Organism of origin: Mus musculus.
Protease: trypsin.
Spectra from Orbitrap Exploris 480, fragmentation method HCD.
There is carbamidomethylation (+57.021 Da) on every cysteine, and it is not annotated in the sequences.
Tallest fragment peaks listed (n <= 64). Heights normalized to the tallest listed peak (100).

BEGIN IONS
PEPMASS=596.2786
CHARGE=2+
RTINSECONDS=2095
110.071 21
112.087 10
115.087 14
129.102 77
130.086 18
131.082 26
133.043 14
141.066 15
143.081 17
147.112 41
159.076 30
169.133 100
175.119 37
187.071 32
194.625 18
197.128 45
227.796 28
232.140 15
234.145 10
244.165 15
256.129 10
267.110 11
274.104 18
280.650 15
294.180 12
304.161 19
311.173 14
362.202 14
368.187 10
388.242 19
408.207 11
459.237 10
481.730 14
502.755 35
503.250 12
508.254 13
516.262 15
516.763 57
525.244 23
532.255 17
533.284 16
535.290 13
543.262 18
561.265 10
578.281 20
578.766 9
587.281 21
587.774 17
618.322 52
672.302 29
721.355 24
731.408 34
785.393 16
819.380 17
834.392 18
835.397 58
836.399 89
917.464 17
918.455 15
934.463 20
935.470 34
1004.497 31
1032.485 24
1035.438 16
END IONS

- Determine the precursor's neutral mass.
  With 1.00728 as the proton mass, (m/z − 1.00728) × 2 = 1190.543 Da.

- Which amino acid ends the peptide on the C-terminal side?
  The residue is arginine (R).

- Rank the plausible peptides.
  1. AASCLEGDRGR, 99%

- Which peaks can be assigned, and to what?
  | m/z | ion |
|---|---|
| 112.087 | imm. R-NH3 |
| 115.087 | a2+ |
| 133.043 | imm. C(cam) |
| 143.081 | b2+ |
| 175.119 | y1+ |
| 232.140 | y2+ |
| 280.650 | y5++ |
| 388.242 | y3+ |
| 481.730 | y8++ |
| 525.244 | y9++ |
| 543.262 | y5-NH3+ |
| 587.281 | p-H2O++ |
| 587.774 | p-NH3++ |
| 672.302 | y6-NH3+ |
| 785.393 | y7-NH3+ |